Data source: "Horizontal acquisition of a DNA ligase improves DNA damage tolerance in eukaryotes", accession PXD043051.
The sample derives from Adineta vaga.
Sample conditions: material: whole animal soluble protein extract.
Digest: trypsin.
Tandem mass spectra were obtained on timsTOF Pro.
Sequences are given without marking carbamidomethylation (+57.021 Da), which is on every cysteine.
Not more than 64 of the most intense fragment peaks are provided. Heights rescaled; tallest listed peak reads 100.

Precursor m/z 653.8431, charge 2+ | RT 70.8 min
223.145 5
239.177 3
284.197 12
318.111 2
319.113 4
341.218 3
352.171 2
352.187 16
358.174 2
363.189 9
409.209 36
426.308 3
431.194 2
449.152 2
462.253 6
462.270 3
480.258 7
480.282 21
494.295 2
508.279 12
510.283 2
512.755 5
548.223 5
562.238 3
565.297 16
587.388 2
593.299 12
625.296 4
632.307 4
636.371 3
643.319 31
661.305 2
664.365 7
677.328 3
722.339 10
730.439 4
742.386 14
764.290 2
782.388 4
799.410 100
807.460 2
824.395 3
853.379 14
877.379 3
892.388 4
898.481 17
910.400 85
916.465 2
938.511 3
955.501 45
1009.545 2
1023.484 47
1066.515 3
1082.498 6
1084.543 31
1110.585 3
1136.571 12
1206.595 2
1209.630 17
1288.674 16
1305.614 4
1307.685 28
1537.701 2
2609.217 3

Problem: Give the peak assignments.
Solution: b3 (284.197), int. GME (318.111), y3 (363.189), int. IGME (431.194), int. GMEM (449.152), y4 (462.253), y5 (593.299), y6 (722.339), y7 (853.379), y8-H2O (892.388), y8 (910.400), y9 (1023.484), y10 (1136.571)

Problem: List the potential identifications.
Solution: GLLIGMEMVTDK
Probability: 0.99
Also possible: none

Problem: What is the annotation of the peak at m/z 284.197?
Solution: Assignment for m/z 284.197: b3, i.e. the first 3 residues (GLL), charge 1+.

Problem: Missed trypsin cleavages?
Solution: Missed cleavages: none.

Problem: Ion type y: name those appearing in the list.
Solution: y3, y4, y5, y6, y7, y8, y9 and y10.

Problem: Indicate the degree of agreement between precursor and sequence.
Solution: Calculation gives m/z 653.8409, hence an error of +3.4 ppm.